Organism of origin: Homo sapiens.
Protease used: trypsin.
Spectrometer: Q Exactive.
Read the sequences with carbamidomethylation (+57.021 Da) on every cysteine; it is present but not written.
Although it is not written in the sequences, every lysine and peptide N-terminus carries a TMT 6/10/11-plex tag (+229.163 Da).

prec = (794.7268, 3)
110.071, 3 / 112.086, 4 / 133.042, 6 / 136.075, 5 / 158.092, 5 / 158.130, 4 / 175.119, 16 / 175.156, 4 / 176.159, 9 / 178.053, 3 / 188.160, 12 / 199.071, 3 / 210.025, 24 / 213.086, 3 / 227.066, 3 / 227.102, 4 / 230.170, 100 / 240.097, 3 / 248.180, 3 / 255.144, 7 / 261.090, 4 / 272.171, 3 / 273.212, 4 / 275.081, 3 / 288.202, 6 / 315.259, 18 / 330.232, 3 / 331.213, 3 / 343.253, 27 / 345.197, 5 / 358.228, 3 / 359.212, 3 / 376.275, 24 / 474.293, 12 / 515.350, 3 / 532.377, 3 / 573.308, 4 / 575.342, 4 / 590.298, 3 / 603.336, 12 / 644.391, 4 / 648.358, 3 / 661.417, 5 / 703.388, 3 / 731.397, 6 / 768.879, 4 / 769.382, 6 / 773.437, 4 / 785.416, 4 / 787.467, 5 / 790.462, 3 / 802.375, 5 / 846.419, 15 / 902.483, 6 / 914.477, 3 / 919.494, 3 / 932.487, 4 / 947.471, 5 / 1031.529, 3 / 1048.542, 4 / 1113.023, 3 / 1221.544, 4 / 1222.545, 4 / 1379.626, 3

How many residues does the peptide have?
15 residues long.

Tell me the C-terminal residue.
Lysine (K)

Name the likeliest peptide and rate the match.
LMEQDTCNLEEEERK (prob. 0.99)

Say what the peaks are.
230.170,intact tag
343.253,b1
376.275,y1
315.259,a1
846.419,b5
474.293,b2
603.336,b3
902.483,y5-NH3
133.042,imm. C(cam)
769.382,y10++ M+1
731.397,b4
661.417,y3
947.471,b6
768.879,y10++
112.086,imm. R-NH3
1048.542,y6
575.342,a3
773.437,y4-NH3
644.391,y3-NH3
1222.545,b8 M+1
1221.544,b8
515.350,y2-NH3
1031.529,y6-NH3
532.377,y2
331.213,y3++
919.494,y5
790.462,y4